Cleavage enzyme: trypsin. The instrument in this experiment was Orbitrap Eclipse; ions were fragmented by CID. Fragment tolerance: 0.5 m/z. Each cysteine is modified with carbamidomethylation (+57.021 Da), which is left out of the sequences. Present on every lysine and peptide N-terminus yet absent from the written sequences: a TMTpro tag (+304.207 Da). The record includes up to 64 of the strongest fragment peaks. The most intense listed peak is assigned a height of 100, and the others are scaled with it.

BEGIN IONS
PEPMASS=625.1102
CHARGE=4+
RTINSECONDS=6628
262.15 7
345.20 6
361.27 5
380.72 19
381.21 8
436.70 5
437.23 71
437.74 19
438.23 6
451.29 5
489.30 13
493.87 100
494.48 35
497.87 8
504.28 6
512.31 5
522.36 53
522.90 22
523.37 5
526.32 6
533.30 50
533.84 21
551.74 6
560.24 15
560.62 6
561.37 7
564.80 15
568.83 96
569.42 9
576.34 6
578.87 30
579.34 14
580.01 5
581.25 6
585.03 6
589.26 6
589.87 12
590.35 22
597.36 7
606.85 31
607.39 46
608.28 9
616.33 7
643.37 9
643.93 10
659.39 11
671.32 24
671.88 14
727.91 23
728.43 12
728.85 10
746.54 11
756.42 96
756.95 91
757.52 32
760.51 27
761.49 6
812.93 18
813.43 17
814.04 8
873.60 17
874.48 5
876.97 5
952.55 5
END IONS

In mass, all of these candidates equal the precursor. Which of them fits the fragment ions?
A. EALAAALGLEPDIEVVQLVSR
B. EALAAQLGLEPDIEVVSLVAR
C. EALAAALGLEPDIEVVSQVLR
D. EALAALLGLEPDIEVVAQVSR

Candidate D: EALAALLGLEPDIEVVAQVSR. b and y ions matched to peaks: 4 for A, 4 for B, 2 for C and 12 for D.

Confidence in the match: 0.99
Annotated peaks: 262.15: y_2, 361.27: y_3, 489.30: y_4, 560.24: y_5, 590.35: a_3, 606.85: y_11++, 643.37: b_10++, 659.39: y_6, 671.32: y_12++ or b_4-H2O, 727.91: y_13++, 756.42: y_14++, 760.51: b_5, 761.49: b_5 iso1, 812.93: y_15++, 873.60: b_6, 874.48: b_6 iso1